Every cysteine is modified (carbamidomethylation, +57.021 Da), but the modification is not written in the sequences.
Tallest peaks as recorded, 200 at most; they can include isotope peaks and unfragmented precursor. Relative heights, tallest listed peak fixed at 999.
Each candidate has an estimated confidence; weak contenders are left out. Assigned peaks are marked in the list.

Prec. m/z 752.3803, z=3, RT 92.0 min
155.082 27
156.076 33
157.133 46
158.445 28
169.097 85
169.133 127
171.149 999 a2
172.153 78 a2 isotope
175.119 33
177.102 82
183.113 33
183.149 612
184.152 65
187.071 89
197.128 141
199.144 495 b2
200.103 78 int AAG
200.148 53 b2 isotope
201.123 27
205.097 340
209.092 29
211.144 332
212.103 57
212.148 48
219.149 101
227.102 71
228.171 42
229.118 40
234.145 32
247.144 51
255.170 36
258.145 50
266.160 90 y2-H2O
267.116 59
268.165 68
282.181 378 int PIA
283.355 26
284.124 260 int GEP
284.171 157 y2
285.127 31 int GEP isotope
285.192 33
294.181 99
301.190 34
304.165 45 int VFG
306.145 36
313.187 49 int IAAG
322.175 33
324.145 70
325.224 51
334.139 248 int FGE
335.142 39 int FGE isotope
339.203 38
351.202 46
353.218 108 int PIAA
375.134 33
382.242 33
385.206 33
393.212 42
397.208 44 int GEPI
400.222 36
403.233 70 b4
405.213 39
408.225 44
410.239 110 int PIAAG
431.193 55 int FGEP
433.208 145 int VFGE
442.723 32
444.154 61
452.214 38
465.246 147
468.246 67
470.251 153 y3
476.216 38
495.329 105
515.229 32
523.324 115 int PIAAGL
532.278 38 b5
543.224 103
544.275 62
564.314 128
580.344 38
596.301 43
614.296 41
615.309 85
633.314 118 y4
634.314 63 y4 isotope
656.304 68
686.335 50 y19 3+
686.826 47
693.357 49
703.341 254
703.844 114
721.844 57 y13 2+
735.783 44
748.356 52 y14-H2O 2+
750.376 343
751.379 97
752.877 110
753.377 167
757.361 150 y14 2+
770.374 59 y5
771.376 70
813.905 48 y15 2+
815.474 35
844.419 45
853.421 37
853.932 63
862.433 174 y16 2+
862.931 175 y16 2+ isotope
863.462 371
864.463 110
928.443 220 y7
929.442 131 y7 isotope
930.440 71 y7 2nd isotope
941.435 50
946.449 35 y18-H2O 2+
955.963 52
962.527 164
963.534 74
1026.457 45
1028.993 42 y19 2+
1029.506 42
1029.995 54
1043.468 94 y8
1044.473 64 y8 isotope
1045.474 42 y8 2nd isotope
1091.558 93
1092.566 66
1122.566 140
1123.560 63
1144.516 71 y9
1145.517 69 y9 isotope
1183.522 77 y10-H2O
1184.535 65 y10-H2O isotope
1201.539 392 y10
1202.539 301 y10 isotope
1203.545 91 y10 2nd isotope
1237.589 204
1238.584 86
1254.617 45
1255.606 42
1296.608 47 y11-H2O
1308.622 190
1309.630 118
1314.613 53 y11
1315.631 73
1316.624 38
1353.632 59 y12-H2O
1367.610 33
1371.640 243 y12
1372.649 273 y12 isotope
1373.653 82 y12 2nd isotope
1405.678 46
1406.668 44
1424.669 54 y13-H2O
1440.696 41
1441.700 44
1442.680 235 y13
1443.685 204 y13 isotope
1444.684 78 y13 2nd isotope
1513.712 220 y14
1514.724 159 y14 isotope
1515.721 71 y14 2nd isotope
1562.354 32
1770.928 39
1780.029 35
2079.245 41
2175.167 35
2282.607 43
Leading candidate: VVFGEPIAAGLGTDGTHYWHK, probability 99%
Formula: C105H151N27O29
Monoisotopic mass: 2254.1171 Da
Intensity explained: 49%
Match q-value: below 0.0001
Precursor neutral mass: 2254.119 Da
Residues the ladder does not order: F3-G4, G15-T16, H20-K21

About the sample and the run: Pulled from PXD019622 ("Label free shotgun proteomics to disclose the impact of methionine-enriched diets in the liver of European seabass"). Sample source (organism): Dicentrarchus labrax. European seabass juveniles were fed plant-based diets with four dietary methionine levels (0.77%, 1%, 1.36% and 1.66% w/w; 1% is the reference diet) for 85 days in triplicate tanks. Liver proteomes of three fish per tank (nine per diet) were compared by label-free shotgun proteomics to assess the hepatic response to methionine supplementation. The sample: material: liver; time: 85 days of feeding. Proteins were subjected to digestion with trypsin. Instrument used: Q Exactive.